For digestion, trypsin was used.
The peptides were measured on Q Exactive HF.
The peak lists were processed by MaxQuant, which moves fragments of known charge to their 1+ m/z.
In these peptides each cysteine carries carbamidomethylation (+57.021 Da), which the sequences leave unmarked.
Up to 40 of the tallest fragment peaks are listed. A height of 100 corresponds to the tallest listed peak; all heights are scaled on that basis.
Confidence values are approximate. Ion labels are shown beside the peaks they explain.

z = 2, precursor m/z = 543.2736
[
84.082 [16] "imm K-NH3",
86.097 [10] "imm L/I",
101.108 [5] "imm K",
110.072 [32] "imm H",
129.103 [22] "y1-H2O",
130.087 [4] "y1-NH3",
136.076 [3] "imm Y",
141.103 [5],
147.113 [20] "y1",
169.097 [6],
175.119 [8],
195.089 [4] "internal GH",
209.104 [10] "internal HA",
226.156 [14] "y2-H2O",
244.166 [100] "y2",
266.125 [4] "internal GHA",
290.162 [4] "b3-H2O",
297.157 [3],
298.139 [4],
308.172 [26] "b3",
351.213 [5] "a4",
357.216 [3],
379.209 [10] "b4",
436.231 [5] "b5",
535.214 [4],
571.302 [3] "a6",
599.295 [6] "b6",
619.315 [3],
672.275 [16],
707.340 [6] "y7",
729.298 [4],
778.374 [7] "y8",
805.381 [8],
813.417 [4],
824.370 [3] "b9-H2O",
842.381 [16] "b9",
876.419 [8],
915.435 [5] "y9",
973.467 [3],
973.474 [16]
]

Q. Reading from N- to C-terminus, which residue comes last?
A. Lysine, symbol K.

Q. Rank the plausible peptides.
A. LGHAGYGADPK
How sure: near certain